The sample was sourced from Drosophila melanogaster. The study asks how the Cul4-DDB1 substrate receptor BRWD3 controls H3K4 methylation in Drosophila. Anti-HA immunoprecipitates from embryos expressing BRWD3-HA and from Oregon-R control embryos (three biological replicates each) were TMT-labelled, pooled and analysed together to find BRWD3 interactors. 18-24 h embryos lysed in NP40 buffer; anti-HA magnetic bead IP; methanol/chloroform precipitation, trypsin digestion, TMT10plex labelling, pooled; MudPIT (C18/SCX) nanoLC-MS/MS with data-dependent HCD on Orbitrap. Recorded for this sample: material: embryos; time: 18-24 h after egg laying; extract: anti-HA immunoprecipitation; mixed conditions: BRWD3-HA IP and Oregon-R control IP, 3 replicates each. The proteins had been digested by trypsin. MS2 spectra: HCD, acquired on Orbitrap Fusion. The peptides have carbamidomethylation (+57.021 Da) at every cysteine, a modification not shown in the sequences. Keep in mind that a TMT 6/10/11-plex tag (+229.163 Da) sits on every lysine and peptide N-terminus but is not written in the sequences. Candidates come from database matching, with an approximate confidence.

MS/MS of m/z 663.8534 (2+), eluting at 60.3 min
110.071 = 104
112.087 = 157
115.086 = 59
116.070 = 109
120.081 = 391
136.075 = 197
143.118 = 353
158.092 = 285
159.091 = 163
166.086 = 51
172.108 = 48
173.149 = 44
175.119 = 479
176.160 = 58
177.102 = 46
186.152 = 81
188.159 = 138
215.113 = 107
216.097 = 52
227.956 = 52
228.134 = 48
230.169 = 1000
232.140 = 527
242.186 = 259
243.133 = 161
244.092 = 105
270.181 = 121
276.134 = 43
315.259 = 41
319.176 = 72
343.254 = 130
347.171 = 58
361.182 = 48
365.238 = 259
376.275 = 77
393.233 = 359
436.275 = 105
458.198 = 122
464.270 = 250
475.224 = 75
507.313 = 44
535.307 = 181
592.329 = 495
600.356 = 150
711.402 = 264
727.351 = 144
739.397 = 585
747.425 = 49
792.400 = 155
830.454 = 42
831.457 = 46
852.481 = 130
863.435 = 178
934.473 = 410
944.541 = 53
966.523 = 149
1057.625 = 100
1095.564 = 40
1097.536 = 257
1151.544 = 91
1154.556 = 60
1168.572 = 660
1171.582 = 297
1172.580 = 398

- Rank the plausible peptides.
  YAAGFLNEGR
Probability correct: 0.99

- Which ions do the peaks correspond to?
  112.087 (immonium R-NH3), 120.081 (immonium F), 136.075 (immonium Y), 158.092 (y1-NH3), 175.119 (y1), 215.113 (y2-NH3), 216.097 (int(NE-CO)), 228.134 (int(LN)), 230.169 (tag ion), 232.140 (y2), 244.092 (int(NE)), 276.134 (int(AGF)), 347.171 (int(AAGF)), 361.182 (y3), 365.238 (a1), 393.233 (b1), 436.275 (a2), 458.198 (y4-NH3), 464.270 (b2), 475.224 (y4), 507.313 (a3), 535.307 (b3), 592.329 (b4), 711.402 (a5), 739.397 (b5), 792.400 (y7), 852.481 (b6), 863.435 (y8), 934.473 (y9), 966.523 (b7), 1095.564 (b8)

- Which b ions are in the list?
  b1, b2, b3, b4, b5, b6, b7 and b8.

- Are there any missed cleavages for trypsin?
  No.

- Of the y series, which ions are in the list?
  y1, y2, y3, y4, y7, y8 and y9.